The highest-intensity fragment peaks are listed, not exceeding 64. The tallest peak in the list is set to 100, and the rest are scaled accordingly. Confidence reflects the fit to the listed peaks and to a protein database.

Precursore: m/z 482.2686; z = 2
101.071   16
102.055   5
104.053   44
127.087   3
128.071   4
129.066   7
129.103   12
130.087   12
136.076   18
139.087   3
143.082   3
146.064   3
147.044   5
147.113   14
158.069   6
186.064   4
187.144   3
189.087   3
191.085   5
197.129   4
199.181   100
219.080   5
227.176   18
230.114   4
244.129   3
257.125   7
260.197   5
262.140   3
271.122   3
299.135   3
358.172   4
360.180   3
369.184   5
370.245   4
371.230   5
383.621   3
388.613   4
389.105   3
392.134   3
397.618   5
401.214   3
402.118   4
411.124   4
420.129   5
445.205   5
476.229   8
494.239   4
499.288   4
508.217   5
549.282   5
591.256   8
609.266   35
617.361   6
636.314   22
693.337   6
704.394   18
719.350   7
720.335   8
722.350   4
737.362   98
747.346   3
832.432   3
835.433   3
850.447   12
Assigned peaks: {"a2": 199.18, "y6": 737.36, "Imm-M": 104.05, "y5": 636.31, "b2": 227.18, "y1": 147.11, "y1-NH3": 130.09, "y1-H2O": 129.10, "y7": 850.45, "internal TSMR": 476.23, "y6-NH3": 720.34, "y6-H2O": 719.35, "y4": 549.28, "y6²⁺": 369.18, "internal SM": 219.08, "internal SM-CO": 191.09, "y7-H2O": 832.43, "internal TS": 189.09, "y2-H2O": 244.13, "y6-H2O²⁺": 360.18, "y2": 262.14, "y3-NH3": 401.21}
Interpretation: LITSMRDK - 99%
Modifications: none; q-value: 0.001; Taxon: Mus musculus; Stretches of unproven order: M5-R6

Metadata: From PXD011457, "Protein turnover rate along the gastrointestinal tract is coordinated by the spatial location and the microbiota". The sample was sourced from Mus musculus. Sample conditions: treatment: germ-free. Protein digestion was performed with trypsin. Ion dissociation was performed by HCD.